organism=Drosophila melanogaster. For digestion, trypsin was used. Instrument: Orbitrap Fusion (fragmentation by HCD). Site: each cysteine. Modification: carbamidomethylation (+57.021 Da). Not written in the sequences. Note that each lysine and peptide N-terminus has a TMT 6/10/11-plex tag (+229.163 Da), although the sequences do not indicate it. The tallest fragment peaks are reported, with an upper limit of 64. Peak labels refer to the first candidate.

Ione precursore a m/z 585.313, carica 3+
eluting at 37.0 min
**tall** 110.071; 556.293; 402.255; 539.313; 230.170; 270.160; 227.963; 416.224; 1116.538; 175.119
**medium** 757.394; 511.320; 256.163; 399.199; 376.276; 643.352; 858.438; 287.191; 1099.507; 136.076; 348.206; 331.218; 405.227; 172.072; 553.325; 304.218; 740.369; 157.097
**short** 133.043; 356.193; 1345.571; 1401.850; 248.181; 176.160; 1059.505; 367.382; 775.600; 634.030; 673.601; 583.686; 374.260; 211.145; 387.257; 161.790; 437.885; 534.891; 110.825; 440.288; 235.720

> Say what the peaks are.
110.071: imm. H, 157.097: int VG, 172.072: int NG, 175.119: y1, 211.145: int LP, 230.170: tag ion, 270.160: b3++, 331.218: b1, 348.206: b5++, 374.260: a2, 399.199: y4-NH3, 402.255: b2, 405.227: b7++, 416.224: y4, 511.320: a3, 539.313: b3, 556.293: b10++, 643.352: y7, 740.369: y8-NH3, 757.394: y8, 858.438: y9, 1099.507: y13-NH3, 1116.538: y13

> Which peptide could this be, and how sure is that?
TAHVGGGSTNGGLPSGR
Probability correct: 0.90